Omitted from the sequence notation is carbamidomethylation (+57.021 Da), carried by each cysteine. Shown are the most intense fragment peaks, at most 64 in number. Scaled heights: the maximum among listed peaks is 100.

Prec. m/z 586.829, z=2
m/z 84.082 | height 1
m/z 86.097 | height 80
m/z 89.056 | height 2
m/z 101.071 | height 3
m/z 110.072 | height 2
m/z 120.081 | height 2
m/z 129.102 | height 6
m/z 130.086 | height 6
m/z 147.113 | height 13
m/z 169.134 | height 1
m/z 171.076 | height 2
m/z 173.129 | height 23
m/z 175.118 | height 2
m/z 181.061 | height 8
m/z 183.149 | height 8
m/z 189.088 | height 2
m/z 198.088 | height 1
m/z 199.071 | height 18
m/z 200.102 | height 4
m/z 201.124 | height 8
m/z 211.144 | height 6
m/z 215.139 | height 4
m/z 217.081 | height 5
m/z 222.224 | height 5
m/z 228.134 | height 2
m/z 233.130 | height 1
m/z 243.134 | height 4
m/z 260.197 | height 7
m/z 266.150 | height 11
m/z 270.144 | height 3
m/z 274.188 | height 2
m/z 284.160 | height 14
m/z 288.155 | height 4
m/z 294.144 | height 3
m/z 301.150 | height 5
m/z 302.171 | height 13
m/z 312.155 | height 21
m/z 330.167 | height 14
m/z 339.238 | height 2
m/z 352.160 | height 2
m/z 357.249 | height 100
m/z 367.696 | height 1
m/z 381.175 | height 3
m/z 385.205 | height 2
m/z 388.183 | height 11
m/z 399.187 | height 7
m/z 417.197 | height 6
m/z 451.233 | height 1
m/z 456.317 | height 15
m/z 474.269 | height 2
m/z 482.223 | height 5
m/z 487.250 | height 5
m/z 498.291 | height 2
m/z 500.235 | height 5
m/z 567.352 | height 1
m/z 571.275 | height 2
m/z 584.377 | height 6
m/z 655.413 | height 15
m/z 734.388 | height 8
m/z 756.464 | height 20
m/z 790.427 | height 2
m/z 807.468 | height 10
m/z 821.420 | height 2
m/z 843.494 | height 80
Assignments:
y1 +K	147.11
y2 +L	260.20
y3 +P	357.25
y4 +V	456.32
y5 +Q	584.38
y6 +A	655.41
y7 +T	756.46
y8 +S	843.49
b2 +[Acetyl]-SS	217.08
b3 +I	330.17
b4 +S	417.20
y1-H2O	129.10
y1-NH3	130.09
y3-H2O	339.24
y5-NH3	567.35
b2-H2O	199.07
b3-H2O	312.16
b4-H2O	399.19
b5-H2O	500.24
b6-H2O	571.28
a2	189.09
a3	302.17
internal SI-CO	173.13
internal PL-CO	183.15
internal AQ	200.10
internal SI	201.12
internal PL	211.14
internal QV	228.13
internal SIS-H2O	270.14
internal SIS	288.16
internal TAQ	301.15
internal STAQ	388.18
imm(K-NH3)	84.08
imm(L/I)	86.10
imm(Q)	101.07
ID: [Acetyl]-SSISTAQVPLK 99%
Modified residues: acetylation on the N-terminus
Bonds covered: 9 of 10
Protein's organism: Sordaria macrospora
Stretches of unproven order: S1-S2

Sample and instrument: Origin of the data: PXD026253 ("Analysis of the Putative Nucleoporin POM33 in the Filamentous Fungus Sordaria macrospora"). The sample derives from Sordaria macrospora. Sample details: material: mycelium; medium: biomalt maize medium (BMM), liquid; time: 3 days growth; extract: anti-TagRFP-T pulldown, in-gel tryptic digest. Proteins were proteolysed with trypsin. Measured on Q Exactive HF. These are deconvoluted peaks, so an ion of higher charge, the precursor included, can appear at its 1+ m/z.